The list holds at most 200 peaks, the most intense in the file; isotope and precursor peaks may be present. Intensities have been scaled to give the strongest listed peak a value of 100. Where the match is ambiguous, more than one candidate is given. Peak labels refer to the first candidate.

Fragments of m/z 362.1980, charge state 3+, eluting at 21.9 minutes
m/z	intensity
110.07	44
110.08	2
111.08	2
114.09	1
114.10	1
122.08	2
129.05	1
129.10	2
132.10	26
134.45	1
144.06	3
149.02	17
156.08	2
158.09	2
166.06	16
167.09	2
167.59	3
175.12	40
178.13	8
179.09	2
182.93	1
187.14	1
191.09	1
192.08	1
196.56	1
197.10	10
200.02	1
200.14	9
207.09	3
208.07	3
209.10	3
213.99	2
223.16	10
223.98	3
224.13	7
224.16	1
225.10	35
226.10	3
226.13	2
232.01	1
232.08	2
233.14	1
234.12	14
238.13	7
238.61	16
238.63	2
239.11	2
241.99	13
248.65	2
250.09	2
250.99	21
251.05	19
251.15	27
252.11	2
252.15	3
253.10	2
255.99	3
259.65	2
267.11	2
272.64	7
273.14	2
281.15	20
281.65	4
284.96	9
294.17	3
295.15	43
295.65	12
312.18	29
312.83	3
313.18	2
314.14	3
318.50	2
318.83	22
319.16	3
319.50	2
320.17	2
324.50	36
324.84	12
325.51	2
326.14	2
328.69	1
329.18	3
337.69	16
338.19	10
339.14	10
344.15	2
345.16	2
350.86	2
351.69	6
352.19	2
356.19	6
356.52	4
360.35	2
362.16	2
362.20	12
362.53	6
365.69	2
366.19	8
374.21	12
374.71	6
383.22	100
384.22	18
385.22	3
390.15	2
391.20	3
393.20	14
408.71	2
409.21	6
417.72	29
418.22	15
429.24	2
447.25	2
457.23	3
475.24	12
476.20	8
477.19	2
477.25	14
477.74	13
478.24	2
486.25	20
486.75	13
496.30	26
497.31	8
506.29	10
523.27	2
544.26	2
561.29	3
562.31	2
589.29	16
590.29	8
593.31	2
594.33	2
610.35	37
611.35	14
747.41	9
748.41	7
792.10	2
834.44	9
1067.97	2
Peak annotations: 175.12: y1, 312.18: y2, 383.22: y3, 496.30: y4, 248.65: y4^2, 610.35: y5, 747.41: y6, 374.21: y6^2, 834.44: y7, 417.72: y7^2, 486.25: y8^2, 324.50: y8^3, 251.15: b2, 338.19: b3, 475.24: b4, 238.13: b4^2, 589.29: b5, 295.15: b5^2, 351.69: b6^2, 158.09: y1-NH3, 294.17: y2-H2O, 366.19: y3-NH3, 593.31: y5-NH3, 365.69: y6-NH3^2, 409.21: y7-NH3^2, 477.25: y8-H2O^2, 477.74: y8-NH3^2, 320.17: b3-H2O, 457.23: b4-H2O, 223.16: a2, 447.25: a4, 356.19: precursor-H2O^3, 356.52: precursor-NH3^3, 362.20: precursor^3, 197.10: int. HS-CO, 207.09: int. HS-H2O, 209.10: int. AH, 225.10: int. HS, 252.11: int. HN, 339.14: int. SHN, 344.15: int. HSH-H2O, 362.16: int. HSH, 476.20: int. HSHN, 110.07: immonium H, 111.08: immonium H M+1, 224.16: a2 M+1, 226.10: int. HS M+1, 238.63: b4^2 M+1, 252.15: b2 M+1, 313.18: y2 M+1, 324.84: y8^3 M+1, 352.19: b6^2 M+1, 362.53: precursor^3 M+1, 374.71: y6^2 M+1, 384.22: y3 M+1, 385.22: y3 M+2, 418.22: y7^2 M+1, 478.24: y8-NH3^2 M+1, 486.75: y8^2 M+1, 497.31: y4 M+1, 611.35: y5 M+1, 748.41: y6 M+1
Call: LHSHNIAHR (very high)
Chemical formula: C46H73N19O12
Matched intensity: 67%
From protein: MAP kinase-activated protein kinase 3 (MAPKAPK3, Q16644)
Protein positions: 157-165
Taxon: Homo sapiens
Measured neutral mass: 1083.572 Da
Order taken from the database: none

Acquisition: Sample: Homo sapiens. Note that fragmentation was by HCD.